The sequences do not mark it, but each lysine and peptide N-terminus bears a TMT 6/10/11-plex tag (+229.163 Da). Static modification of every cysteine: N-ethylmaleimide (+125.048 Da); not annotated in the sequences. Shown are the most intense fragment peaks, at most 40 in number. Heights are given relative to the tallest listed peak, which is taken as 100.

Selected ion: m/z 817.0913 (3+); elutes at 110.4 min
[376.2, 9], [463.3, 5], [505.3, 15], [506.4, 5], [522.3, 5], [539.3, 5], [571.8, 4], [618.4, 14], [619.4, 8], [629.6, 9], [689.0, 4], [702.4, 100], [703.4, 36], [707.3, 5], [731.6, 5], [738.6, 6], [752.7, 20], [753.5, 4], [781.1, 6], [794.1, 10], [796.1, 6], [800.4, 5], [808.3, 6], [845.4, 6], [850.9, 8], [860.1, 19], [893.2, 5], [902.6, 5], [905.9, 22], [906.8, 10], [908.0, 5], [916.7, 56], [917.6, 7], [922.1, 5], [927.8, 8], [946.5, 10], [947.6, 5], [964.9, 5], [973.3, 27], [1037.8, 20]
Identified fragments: 376.2: y_1 +K, 505.3: y_2 +E, 618.4: y_3 +I, 731.6: y_4 +L, 845.4: y_5 +N, 946.5: y_6 +T, 571.8: b_7^2+, 629.6: b_8^2+ +D, 702.4: b_9^2+ +F, 752.7: b_10^2+ +V, 860.1: b_12^2+ +TN, 916.7: b_13^2+ +L, 973.3: b_14^2+ +I, 1037.8: b_15^2+ +E, 850.9: b_12-H2O^2+, 506.4: y_2 isotope, 947.6: y_6 isotope
Peptide: EVGCHFDDFVTNLIEK (99%)
PTMs: only the fixed ones | Formula: C105[13C]8H171N23[15N]2O33S | Theoretical neutral mass: 2448.2401 Da | Precursor mass error: +4.9 ppm | Matched intensity: 64% | Backbone bonds with an ion: 9 of 15 | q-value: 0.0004 | Protein match: Sterol O-acyltransferase 1 (Soat1, Q61263) | Position in protein: 58-73 | Species: Mus musculus | Observed mass: 2448.252 Da

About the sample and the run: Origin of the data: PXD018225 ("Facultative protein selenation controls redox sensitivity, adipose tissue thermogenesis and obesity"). Taxonomy: Mus musculus. Digest: trypsin. For these measurements the instrument was LTQ Orbitrap Velos and fragmentation was done by CID. Low-resolution MS/MS; allow 0.5 m/z on fragment masses.